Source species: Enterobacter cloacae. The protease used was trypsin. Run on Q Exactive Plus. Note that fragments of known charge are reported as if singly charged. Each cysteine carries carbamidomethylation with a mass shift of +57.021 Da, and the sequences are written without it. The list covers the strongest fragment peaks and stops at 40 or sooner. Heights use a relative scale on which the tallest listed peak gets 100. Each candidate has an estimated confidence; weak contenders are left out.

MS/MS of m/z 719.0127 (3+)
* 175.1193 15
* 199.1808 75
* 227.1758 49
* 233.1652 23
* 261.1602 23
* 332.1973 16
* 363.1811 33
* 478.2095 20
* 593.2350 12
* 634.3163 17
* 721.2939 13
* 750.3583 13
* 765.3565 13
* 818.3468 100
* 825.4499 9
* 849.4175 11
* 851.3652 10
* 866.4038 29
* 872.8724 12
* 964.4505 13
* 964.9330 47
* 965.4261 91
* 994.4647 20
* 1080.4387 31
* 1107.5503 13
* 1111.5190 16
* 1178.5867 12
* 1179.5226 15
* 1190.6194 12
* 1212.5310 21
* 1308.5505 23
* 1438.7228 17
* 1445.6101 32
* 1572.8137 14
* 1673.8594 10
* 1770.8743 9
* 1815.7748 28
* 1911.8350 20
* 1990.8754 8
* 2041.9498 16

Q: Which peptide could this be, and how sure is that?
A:
1. LLLANGQHEVDFPQDDGMR [very high, 99%]

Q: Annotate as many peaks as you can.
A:
175.12,y1
199.18,a2
227.18,b2
363.18,y3
478.21,y4
593.24,y5
721.29,y6
818.35,y7
872.87,y15²⁺
964.93,y17²⁺
965.43,y17²⁺ iso1
1080.44,y9
1179.52,y10
1190.62,b11
1308.55,y11
1445.61,y12
1815.77,y16
1911.84,y17-NH3
2041.95,y18

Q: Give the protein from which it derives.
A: L-serine dehydratase (WP5S18C02_28520, A0A6S5JLH0), residues 96 to 114; number of other genes with the same peptide: 2.

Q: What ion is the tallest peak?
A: m/z 818.3468: y7, the last 7 residues (PQDDGMR), charge 1+.

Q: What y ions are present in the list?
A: y1, y3, y4, y5, y6, y7, y9, y10, y11, y12, y15, y16, y17 and y18.